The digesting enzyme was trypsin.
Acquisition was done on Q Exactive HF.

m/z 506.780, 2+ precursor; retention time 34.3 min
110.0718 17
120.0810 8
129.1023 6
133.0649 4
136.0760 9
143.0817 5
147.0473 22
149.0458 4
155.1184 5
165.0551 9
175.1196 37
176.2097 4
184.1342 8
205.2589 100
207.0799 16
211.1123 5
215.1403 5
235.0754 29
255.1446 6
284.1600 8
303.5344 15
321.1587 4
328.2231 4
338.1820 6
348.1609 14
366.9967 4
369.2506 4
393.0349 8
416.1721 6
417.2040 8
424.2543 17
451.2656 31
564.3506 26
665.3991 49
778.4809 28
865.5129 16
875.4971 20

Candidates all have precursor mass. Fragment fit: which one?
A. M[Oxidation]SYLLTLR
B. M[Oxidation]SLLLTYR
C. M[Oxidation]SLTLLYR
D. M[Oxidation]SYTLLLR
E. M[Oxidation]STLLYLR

Which one? C, M[Oxidation]SLTLLYR. The matched b and y ions number 4 for A, 7 for B, 9 for C, 4 for D and 6 for E.

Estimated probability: 99%
Annotation: {"Imm-Y": 136.0760, "y_1+": 175.1196, "a_2+": 207.0799, "int(LT)": 215.1403, "b_2+": 235.0754, "b_3-CH4SO+": 284.1600, "y_2-NH3+": 321.1587, "int(LTL)": 328.2231, "y_2+": 338.1820, "b_3+": 348.1609, "y_7-H2O++": 424.2543, "y_3+": 451.2656, "y_4+": 564.3506, "y_5+": 665.3991, "y_6+": 778.4809, "y_7+": 865.5129}